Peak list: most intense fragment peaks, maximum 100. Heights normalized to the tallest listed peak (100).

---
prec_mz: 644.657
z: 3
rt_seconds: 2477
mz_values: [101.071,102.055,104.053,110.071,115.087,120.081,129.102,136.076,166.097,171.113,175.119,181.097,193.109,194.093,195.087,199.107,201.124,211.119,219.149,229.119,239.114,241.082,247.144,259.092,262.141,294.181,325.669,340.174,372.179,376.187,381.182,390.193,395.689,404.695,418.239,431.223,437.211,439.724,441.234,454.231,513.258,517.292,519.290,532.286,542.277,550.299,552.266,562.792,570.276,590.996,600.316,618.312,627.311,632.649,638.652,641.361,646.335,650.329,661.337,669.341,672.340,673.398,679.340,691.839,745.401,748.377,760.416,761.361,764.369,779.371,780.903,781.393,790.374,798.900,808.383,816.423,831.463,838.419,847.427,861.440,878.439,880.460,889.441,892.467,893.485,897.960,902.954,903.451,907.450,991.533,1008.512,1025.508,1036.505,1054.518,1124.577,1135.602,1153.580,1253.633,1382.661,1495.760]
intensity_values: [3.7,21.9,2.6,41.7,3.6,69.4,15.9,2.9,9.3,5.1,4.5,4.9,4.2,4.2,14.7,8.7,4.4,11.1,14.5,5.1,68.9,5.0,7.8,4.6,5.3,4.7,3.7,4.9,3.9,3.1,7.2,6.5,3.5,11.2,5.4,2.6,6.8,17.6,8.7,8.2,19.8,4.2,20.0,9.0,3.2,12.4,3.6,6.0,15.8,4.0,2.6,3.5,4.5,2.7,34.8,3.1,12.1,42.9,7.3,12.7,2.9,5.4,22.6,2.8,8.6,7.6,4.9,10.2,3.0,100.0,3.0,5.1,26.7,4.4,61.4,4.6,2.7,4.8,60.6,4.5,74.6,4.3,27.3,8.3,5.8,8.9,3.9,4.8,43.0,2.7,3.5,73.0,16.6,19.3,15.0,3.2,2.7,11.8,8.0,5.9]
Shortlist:
* HTPTLEEVFVEMTRKD (0.99)
Modifications: none; Formula: C84H134N22O28S; Theoretical neutral mass: 1930.9459 Da; Explained intensity: 85%; Bond coverage: 13 of 15; Neutral mass: 1930.949 Da; Order not shown by the fragments: H1-T2, K15-D16
Peak labels: imm E 102.055, imm M 104.053, imm H 110.071, imm F 120.081, int(TP-CO) 171.113, int(TP-H2O) 181.097, int(TP) 199.107, int(EV-CO) 201.124, a2 211.119, int(VF-CO) 219.149, int(EV) 229.119, b2 239.114, int(EE-H2O) 241.082, int(VF) 247.144, int(EE) 259.092, y2 262.141, y5^2+ 325.669, b6^2+ 340.174, int(LEE) 372.179, int(EVF) 376.187, y6-H2O^2+ 381.182, y6^2+ 390.193, b7-H2O^2+ 395.689, b7^2+ 404.695, y3 418.239, b4 437.211, y7^2+ 439.724, int(PTLE) 441.234, b8^2+ 454.231, y8^2+ 513.258, int(MTRK) 517.292, y4 519.290, b5-H2O 532.286, b5 550.299, y9^2+ 562.792, int(PTLEE) 570.276, y10-H2O^2+ 618.312, y10^2+ 627.311, p-H2O^3+ 638.652, y5 650.329, b6-H2O 661.337, int(PTLEEV) 669.341, b6 679.340, y11^2+ 691.839, y12^2+ 748.377, y6-H2O 761.361, y6 779.371, b7-H2O 790.374, y13^2+ 798.900, b7 808.383, y14-H2O^2+ 838.419, y14^2+ 847.427, y7 878.439, b8-H2O 889.441, b8 907.450, y8 1025.508, b9-H2O 1036.505, b9 1054.518, y9 1124.577, b10 1153.580, y11 1382.661

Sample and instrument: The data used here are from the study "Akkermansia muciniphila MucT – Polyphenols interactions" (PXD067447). The sample material stems from Akkermansia muciniphila ATCC BAA-835. Experimental condition: strain: MucT (ATCC BAA-835); material: cells; medium: basal medium; treatment: vehicle control; time: 12 h. Proteolysis was carried out with trypsin. Measured on Orbitrap Exploris 480 (HCD).